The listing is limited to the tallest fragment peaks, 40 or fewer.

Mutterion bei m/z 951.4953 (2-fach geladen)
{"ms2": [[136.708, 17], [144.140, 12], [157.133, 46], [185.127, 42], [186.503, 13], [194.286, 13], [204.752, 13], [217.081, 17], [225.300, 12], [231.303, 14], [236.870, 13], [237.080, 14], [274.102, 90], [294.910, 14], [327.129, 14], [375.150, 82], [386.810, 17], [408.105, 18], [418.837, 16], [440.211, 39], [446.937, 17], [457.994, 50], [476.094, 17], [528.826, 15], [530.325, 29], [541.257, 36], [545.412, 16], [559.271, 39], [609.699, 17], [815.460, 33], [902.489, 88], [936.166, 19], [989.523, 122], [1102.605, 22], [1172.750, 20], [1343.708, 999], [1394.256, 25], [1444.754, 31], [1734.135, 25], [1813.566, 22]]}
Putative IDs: {"ALTGDTPGSLSSGLDELLR": 0.90}
Theoretical neutral mass: 1900.9742 Da
Mass error: +1.0 ppm
Cleavages seen: 8 of 18
Ions assigned:
| m/z | ion |
|---|---|
| 530.325 | y4 |
| 815.460 | y7 |
| 902.489 | y8 |
| 989.523 | y9 |
| 1102.605 | y10 |
| 1343.708 | y13 |
| 1444.754 | y14 |
| 185.127 | b2 |
| 559.271 | b6 |
| 440.211 | b5-H2O |
| 541.257 | b6-H2O |
| 157.133 | a2 |
| 217.081 | DT internal |
| 274.102 | TGD internal |
| 375.150 | TGDT internal |

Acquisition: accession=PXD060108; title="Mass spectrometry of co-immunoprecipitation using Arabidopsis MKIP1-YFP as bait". The sample comes from Arabidopsis thaliana. The proteins had been digested by trypsin. Instrument = Q Exactive. Fragment peaks have been charge-reduced to 1+ wherever their charge could be determined.